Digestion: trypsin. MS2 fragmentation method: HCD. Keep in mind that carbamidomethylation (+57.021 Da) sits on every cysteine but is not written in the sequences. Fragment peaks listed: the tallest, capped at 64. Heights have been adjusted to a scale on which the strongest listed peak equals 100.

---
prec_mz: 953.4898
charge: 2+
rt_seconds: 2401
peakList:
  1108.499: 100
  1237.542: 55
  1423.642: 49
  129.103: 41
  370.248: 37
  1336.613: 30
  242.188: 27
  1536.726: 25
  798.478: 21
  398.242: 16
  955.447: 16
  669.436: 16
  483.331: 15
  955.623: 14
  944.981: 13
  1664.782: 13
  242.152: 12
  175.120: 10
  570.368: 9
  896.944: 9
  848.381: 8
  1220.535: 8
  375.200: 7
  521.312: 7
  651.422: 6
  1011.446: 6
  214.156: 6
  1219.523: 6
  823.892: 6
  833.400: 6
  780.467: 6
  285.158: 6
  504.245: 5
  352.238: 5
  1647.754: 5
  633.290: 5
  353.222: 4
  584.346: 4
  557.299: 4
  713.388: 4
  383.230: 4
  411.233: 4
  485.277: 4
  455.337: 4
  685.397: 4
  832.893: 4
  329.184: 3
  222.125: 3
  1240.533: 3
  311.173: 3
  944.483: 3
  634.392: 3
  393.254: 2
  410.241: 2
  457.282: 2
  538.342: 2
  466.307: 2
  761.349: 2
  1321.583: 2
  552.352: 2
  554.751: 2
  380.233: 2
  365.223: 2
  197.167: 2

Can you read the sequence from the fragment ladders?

The precursor has m/z 953.4898 and charge 2+, which gives a neutral mass of 1904.965 Da.

y series from the C-terminal end, starting value H2O + H+ (19.018):
y1 175.120: +156.102 = R
y3 375.200: +200.080 = possibly A + E
y4 504.245: +129.045 = E
y5 633.290: +129.045 = E
y6 761.349: +128.059 = Q
y7 848.381: +87.032 = S
y8 1011.446: +163.065 = Y
y9 1108.499: +97.053 = P
y10 1237.542: +129.043 = E
y11 1336.613: +99.071 = V
y12 1423.642: +87.029 = S
y13 1536.726: +113.084 = L/I
y14 1664.782: +128.056 = Q
Last y ion to MH+: 241.19 = possibly K + L/I

b ions read from the N-terminal end; the starting point is a proton (1.007):
b2 242.188: +241.181 = possibly K + L/I
b3 370.248: +128.060 = Q
b4 483.331: +113.083 = L/I
b5 570.368: +87.037 = S
b6 669.436: +99.068 = V
b7 798.478: +129.042 = E

Partial sequence: {241.181}QLSVEPYSQEE{200.080}R. L stands for leucine or isoleucine, which have the same mass.

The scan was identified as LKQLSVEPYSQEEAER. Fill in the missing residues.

The gap of 241.181 is LK, calculated 241.179.
The gap of 200.080 is AE, calculated 200.080.
Calculated mass 1904.948 Da; observed 1904.965 Da.

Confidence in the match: very high
Interpreted peaks: y9 (1108.499); y10 (1237.542); y12 (1423.642); b3 (370.248); y11 (1336.613); b2 (242.188); y13 (1536.726); b7 (798.478); b6 (669.436); b4 (483.331); parent-NH3 2+ (944.981); y14 (1664.782); internal QL (242.152); y1 (175.120); b5 (570.368); y15 2+ (896.944); y7 (848.381); y10-H2O iso1 (1220.535); y3 (375.200); b6-H2O (651.422); y8 (1011.446); internal QL-CO (214.156); y10-H2O (1219.523); y14-H2O 2+ (823.892); y14 2+ iso1 (833.400); b7-H2O (780.467); y4 (504.245); b3-H2O (352.238); y14-NH3 (1647.754); y5 (633.290); b3-NH3 (353.222); a4 (455.337); y14 2+ (832.893); internal QLS (329.184); internal QLS-H2O (311.173); parent-H2O 2+ (944.483); internal KQLS (457.282); b4-NH3 (466.307); y6 (761.349); b5-H2O (552.352); y9 2+ (554.751)